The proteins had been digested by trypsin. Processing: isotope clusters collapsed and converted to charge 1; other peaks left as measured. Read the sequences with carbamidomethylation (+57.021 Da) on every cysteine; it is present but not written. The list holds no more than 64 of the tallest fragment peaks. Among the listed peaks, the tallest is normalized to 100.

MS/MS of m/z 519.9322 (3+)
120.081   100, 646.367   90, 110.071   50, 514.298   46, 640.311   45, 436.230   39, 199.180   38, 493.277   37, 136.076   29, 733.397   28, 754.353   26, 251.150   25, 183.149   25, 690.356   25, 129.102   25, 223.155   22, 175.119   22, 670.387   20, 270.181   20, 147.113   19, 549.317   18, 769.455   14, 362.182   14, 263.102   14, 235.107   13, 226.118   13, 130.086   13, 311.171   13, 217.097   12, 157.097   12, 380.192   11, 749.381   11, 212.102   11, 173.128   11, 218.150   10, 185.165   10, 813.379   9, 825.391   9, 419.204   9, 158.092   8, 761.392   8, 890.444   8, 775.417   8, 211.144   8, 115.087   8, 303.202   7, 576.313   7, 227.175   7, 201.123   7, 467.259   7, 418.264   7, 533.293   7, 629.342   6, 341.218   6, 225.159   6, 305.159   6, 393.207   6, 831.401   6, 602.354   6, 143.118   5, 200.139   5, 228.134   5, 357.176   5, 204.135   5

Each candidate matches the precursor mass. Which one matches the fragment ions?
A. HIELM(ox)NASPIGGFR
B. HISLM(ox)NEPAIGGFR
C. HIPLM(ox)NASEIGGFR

A - HIELM(ox)NASPIGGFR. Matched fragment ions of the b and y series: 11 for A, 4 for B and 4 for C.

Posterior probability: 99%
Peak identities: 110.071 is Imm-H, 120.081 is Imm-F, 158.092 is y1-17, 175.119 is y1, 183.149 is int(PI-28), 211.144 is int(PI), 223.155 is a2, 228.134 is int(IGG), 251.150 is b2, 305.159 is y2-17, 362.182 is b3-18, 380.192 is b3, 419.204 is y4-17, 436.230 is y4, 493.277 is b4, 549.317 is y5, 576.313 is b5-64, 629.342 is y6-17, 640.311 is b5, 646.367 is y6, 690.356 is b6-64, 733.397 is y7, 754.353 is b6, 761.392 is b7-64, 825.391 is b7